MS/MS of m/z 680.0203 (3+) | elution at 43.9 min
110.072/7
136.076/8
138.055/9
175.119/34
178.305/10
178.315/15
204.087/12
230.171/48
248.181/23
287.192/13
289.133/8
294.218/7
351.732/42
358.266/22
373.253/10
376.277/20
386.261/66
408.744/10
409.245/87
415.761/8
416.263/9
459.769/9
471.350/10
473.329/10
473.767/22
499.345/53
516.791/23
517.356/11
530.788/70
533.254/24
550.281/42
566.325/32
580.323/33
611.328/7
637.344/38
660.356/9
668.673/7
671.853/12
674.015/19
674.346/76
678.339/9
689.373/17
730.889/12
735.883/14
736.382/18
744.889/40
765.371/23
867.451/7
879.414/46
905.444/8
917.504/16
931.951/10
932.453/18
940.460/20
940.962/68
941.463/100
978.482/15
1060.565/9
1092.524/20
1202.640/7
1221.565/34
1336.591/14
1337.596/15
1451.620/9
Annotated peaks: 175.12 -> y(1)+ | 230.17 -> intact tag | 289.13 -> y(2)-NH3+ | 294.22 -> b(1)++ | 351.73 -> b(2)++ | 409.25 -> b(3)++ | 473.77 -> b(4)++ | 530.79 -> b(5)++ | 533.25 -> y(4)-NH3+ | 550.28 -> y(4)+ | 580.32 -> b(6)++ | 637.34 -> b(7)++ | 671.85 -> b(8)-H2O++ | 674.02 -> precursor-H2O+++ | 674.35 -> precursor-NH3+++ | 678.34 -> y(5)+ | 735.88 -> b(9)-H2O++ | 736.38 -> b(9)-NH3++ | 744.89 -> b(9)++ | 765.37 -> y(6)+ | 879.41 -> y(7)+ | 978.48 -> y(8)+ | 1060.57 -> b(5)+ | 1092.52 -> y(9)+ | 1221.57 -> y(10)+ | 1336.59 -> y(11)+ | 1337.60 -> y(11)+ 13C | 1451.62 -> y(12)+
Likeliest peptide: [+229.1629]-K[+229.1629]DDENVNSQPFMR
Reliability: 99%
Modified residues: a TMT 6/10/11-plex tag on the N-terminus and a TMT 6/10/11-plex tag on K1
Formula: C81[13C]8H142N22[15N]2O28S
Calculated monoisotopic mass: 2037.0355 Da
Bonds covered: 10 of 12
Observed mass: 2037.039 Da
Cleavage: one end was not made by the enzyme

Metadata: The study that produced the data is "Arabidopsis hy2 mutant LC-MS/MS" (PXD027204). Taxon: Arabidopsis thaliana. Conditions of this sample: strain: Col-4; material: seedlings; genotype: wild type; medium: half-strength Murashige and Skoog, 1% sucrose, agar; fraction: 5. Protein digestion was performed with trypsin. Instrument used: Orbitrap Fusion Lumos. Fragmentation used: HCD.